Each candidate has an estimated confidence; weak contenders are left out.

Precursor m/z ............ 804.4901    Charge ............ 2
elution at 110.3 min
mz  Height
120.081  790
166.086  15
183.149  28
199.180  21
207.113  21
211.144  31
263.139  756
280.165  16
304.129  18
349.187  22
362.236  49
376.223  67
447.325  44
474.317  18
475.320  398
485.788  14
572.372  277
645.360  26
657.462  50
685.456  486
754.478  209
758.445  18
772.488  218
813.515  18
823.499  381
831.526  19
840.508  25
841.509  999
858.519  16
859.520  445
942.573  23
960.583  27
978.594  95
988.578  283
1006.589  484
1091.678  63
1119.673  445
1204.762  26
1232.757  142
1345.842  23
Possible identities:
1. [TMTpro]-GLPLSSFLILPF [very high]
Elemental formula: C74[13C]7H127N13[15N]2O18
Precursor mass error: -0.2 ppm
Share of listed intensity explained: 91%
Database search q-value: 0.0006
Neutral mass: 1606.966 Da
Termini: one end was not made by the enzyme
Peak assignments: y1 = 166.09, y2 = 263.14, y3 = 376.22, b1 = 362.24, b2 = 475.32, b3 = 572.37, b4 = 685.46, b5 = 772.49, b6 = 859.52, b7 = 1006.59, b8 = 1119.67, b9 = 1232.76, b10 = 1345.84, b5-H2O = 754.48, b6-H2O = 841.51, b7-H2O = 988.58, a2 = 447.33, a4 = 657.46, a6 = 831.53, a7 = 978.59, a8 = 1091.68, a9 = 1204.76, int LP-CO = 183.15, int LP = 211.14, int PLSSFL = 645.36, imm F = 120.08

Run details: The sample comes from Rattus norvegicus. Conditions of this sample: material: hippocampus; time: young adult (8 weeks old at start); tmt mix: ethanol gavage and water gavage rats; fraction: 6. The digestion used trypsin. Data acquired on Q Exactive HF.